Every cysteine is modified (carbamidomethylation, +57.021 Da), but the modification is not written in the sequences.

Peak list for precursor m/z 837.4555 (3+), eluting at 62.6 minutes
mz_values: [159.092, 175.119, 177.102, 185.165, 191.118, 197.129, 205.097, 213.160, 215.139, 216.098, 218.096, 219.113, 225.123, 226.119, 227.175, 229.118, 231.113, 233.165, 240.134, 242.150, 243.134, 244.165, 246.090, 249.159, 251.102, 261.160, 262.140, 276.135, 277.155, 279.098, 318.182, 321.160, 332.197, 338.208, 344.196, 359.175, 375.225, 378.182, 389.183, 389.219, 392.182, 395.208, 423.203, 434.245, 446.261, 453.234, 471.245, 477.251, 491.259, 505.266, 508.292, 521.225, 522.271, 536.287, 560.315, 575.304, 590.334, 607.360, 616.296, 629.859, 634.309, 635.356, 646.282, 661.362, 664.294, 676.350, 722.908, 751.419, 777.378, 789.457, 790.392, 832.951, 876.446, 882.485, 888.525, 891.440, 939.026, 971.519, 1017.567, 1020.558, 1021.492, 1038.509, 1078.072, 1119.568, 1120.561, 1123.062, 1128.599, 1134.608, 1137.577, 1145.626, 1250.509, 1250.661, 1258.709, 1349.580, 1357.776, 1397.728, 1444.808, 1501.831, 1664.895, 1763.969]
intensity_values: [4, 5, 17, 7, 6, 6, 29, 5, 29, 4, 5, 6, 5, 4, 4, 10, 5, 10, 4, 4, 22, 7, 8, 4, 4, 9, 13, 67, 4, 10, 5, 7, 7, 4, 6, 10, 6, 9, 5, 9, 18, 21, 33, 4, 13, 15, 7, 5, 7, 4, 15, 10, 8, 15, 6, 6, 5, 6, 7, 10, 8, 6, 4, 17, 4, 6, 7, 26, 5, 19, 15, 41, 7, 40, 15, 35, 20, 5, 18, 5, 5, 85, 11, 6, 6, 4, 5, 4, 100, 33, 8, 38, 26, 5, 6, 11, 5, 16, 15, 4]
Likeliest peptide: ELIDYIVYGSVIQEVKTSNIAR
Probability correct: 0.99
Modifications: none | Chemical formula: C113H184N28O36 | Calculated monoisotopic mass: 2509.3428 Da | Mass error: +0.7 ppm | Matched intensity: 37% | Cleavages seen: 17 of 21 | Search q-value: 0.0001 | From protein: acetyl-CoA C-acyltransferase (Mtpbeta, O77466) | Position in protein: 86-107 | Protein's organism: Drosophila melanogaster
Peak identities: 832.951 is y15²⁺, 882.485 is y16²⁺, 1145.626 is y10, 215.139 is a2, 751.419 is y14²⁺, 1258.709 is y11, 243.134 is b2, 939.026 is y17²⁺, 789.457 is y7, 392.182 is internal-IDY, 1017.567 is y9, 661.362 is y6, 1501.831 is y14, 888.525 is y8, 453.234 is b4-H2O, 1664.895 is y15, 1078.072 is y19²⁺, 629.859 is y11²⁺, 634.309 is b5, 616.296 is b5-H2O, 722.908 is y13²⁺, 471.245 is b4, 1357.776 is y12, 560.315 is y5, 175.119 is y1, 1444.808 is y13, 1020.558 is y18²⁺, 225.123 is b2-H2O, 1128.599 is y10-NH3, 505.266 is internal-LIDY, 1763.969 is y16, 1134.608 is y20²⁺, 338.208 is b3-H2O
Probably mixed in: GFAFIVFTNTEAIDK (2+), giving 205.097 is b2, 262.140 is y2, 276.135 is b3, 375.225 is y3, 423.203 is b4, 446.261 is y4, 536.287 is b5, 575.304 is y5, 635.356 is b6, 676.350 is y6, 790.392 is y7, 891.440 is y8, 1038.509 is y9, 1137.577 is y10, 1250.661 is y11, 1397.728 is y12

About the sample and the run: The material is from Drosophila melanogaster. Sample conditions: material: ovary; genotype: transgenic Zucchini-TurboID; treatment: bait: Zucchini-TurboID; extract: streptavidin-enriched biotinylated peptides. The sample was digested using trypsin. Spectra from Orbitrap Eclipse, fragmentation method HCD.